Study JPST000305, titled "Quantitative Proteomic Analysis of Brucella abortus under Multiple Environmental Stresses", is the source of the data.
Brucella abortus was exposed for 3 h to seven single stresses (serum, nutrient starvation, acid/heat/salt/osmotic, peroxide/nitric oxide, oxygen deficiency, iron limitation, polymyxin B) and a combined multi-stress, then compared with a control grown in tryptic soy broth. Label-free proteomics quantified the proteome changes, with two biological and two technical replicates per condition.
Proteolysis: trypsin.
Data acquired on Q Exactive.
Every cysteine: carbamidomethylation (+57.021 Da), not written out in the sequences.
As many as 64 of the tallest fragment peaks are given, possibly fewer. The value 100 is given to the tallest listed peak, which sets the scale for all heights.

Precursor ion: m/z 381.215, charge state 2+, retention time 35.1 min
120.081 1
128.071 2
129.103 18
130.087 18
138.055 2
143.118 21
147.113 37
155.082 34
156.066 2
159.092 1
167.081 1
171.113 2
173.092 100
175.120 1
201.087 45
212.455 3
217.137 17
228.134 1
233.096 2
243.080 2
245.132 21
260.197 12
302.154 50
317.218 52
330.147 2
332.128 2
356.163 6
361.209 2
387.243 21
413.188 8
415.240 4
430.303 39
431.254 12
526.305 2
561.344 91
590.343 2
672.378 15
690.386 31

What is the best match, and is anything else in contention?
{"AEMLGIK": "confident"}

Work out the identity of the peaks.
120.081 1 ?
128.071 2 ?
129.103 18 y1-H2O
130.087 18 y1-NH3
138.055 2 ?
143.118 21 internal LG-CO
147.113 37 y1
155.082 34 ?
156.066 2 ?
159.092 1 ?
167.081 1 ?
171.113 2 internal LG
173.092 100 a2
175.120 1 ?
201.087 45 b2
212.455 3 ?
217.137 17 internal ML-CO
228.134 1 ?
233.096 2 ?
243.080 2 ?
245.132 21 internal ML
260.197 12 y2
302.154 50 internal MLG
317.218 52 y3
330.147 2 ?
332.128 2 b3
356.163 6 ?
361.209 2 ?
387.243 21 ?
413.188 8 ?
415.240 4 internal MLGI
430.303 39 y4
431.254 12 ?
526.305 2 ?
561.344 91 y5
590.343 2 ?
672.378 15 y6-H2O
690.386 31 y6